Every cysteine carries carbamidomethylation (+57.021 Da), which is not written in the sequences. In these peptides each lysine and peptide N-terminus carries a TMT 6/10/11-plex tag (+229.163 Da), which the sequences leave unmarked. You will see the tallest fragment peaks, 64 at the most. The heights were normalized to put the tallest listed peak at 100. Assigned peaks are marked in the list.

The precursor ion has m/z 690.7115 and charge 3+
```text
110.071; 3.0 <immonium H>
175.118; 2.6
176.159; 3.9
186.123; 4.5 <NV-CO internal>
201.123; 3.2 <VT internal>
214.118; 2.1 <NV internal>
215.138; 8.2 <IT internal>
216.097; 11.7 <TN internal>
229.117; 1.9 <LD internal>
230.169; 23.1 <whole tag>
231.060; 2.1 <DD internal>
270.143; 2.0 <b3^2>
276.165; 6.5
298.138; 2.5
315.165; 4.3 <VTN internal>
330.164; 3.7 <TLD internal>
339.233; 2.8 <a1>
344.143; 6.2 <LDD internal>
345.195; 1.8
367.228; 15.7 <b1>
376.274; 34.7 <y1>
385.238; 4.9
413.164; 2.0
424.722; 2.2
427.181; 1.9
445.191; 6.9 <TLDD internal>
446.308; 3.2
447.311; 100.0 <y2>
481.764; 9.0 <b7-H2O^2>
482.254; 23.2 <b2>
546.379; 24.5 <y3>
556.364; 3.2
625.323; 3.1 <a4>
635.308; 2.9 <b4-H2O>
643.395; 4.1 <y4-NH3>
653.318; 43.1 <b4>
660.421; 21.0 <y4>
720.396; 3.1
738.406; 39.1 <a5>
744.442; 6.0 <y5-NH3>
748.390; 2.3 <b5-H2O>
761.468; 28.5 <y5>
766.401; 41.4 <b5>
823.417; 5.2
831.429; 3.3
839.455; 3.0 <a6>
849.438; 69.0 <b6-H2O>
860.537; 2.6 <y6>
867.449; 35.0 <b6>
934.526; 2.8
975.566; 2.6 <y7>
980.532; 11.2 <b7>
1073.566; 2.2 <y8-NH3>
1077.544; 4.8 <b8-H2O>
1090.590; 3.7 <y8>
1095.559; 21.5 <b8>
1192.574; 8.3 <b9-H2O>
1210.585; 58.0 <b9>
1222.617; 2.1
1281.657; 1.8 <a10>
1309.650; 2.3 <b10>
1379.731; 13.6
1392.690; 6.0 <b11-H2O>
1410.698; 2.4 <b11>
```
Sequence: HN(deam)GNITLDDVTNVAK
Match probability: 0.98
Calculated mass: 2069.1159 Da | Precursor mass error: -1.5 ppm | Backbone bonds with an ion: 14 of 14 | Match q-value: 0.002 | Residues the ladder does not order: none

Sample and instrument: Source organism: Nematostella vectensis. Sample details: material: decellularized mesoglea (extracellular matrix). Proteins were proteolysed with trypsin. The mass spectrometer was Q Exactive.